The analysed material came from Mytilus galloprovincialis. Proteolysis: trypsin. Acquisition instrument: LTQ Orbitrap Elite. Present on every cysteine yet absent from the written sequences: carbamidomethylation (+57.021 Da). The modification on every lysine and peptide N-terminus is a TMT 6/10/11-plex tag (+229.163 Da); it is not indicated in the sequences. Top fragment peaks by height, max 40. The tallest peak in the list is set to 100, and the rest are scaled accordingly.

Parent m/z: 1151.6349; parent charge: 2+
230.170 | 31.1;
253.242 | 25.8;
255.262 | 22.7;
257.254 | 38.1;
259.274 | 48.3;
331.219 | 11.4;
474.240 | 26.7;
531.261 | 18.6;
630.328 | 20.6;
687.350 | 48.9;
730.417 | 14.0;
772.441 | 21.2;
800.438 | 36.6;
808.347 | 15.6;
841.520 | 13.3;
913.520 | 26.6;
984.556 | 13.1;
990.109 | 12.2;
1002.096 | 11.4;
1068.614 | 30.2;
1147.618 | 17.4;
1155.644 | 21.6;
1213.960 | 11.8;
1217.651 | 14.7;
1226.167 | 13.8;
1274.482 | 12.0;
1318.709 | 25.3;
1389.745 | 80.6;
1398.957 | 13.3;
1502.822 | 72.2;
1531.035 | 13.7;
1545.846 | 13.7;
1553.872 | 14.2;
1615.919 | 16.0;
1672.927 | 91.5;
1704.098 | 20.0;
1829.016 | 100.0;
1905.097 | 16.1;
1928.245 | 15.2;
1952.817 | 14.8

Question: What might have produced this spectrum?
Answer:
* EN(+0.98)GVGILAYSPLQQGLLSGR, probability 0.98

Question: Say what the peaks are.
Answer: y7 = 730.417 | y10 = 1068.614 | y11 = 1155.644 | y12 = 1318.709 | y13 = 1389.745 | y14 = 1502.822 | y15 = 1615.919 | y16 = 1672.927 | y18 = 1829.016 | b2 = 474.240 | b3 = 531.261 | b4 = 630.328 | b5 = 687.350 | b6 = 800.438 | b7 = 913.520 | b8 = 984.556 | b9 = 1147.618 | a1 = 331.219 | a6 = 772.441 | intact tag = 230.170

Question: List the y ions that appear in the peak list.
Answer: y7, y10, y11, y12, y13, y14, y15, y16 and y18.

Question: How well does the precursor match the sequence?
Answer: The deviation from the calculated m/z of 1151.6339 is +0.9 ppm.

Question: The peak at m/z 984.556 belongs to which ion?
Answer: The m/z 984.556 peak is b8, meaning the first 8 residues (ENGVGILA), charge 1+.